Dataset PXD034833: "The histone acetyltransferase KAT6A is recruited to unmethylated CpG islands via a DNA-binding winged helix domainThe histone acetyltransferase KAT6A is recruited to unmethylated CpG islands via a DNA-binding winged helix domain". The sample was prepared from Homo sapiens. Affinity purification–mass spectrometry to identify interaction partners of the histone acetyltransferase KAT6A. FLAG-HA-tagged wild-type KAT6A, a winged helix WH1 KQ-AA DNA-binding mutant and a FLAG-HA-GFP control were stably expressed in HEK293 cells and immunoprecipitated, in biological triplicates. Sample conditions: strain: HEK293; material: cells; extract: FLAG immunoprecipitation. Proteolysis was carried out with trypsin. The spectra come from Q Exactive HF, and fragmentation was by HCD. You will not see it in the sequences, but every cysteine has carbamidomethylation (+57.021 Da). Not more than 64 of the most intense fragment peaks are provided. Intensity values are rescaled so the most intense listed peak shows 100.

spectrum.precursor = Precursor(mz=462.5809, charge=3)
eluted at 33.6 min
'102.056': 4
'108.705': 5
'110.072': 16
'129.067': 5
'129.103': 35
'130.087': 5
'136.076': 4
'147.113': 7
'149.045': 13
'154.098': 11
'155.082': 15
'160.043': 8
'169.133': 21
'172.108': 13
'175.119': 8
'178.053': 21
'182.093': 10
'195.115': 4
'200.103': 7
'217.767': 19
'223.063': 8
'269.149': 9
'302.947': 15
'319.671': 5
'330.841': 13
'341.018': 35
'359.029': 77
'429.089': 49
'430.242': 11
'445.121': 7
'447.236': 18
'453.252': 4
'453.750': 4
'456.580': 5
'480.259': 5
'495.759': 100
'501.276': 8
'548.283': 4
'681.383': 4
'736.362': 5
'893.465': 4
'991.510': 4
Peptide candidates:
  QAPVPPASHAPASR [firm]
Modifications: none; Intensity explained: 33%; Bonds covered: 7 of 13; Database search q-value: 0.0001; Protein: Protein Daple (CCDC88C, Q9P219); Location: 1784-1797; Stretches of unproven order: Q1-A2, P3-V4, P6-S8, P11-S13
What each peak is:
* 495.76 = y10++
* 447.24 = y9++
* 110.07 = immonium H
* 172.11 = a2
* 430.24 = y4
* 182.09 = b2-H2O
* 501.28 = y5
* 175.12 = y1
* 200.10 = b2
* 456.58 = p-H2O+++
* 319.67 = y6++
* 893.47 = y9